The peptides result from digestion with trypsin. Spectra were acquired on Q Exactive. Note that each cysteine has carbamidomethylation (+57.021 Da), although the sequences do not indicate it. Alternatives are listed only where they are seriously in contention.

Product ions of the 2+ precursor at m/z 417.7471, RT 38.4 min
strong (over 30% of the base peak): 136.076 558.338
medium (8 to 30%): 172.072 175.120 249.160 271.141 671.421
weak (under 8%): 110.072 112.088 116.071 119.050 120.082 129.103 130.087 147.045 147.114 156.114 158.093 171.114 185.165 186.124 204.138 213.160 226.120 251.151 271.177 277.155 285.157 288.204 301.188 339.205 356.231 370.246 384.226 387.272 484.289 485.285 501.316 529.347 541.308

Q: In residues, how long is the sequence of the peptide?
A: Peptide length = 7 residues.

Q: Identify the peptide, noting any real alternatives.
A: YLGNVLR
Confidence: 99%

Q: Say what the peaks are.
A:
m/z 112.09: R-NH3 immonium
m/z 136.08: Y immonium
m/z 158.09: y1-NH3+
m/z 171.11: internal LG
m/z 172.07: internal GN
m/z 175.12: y1+
m/z 185.17: internal VL-CO
m/z 213.16: internal VL
m/z 249.16: a2+
m/z 271.14: internal GNV
m/z 271.18: y2-NH3+
m/z 277.16: b2+
m/z 285.16: internal LGN
m/z 288.20: y2+
m/z 370.25: y3-NH3+
m/z 384.23: internal LGNV
m/z 387.27: y3+
m/z 484.29: y4-NH3+
m/z 501.32: y4+
m/z 541.31: y5-NH3+
m/z 558.34: y5+
m/z 671.42: y6+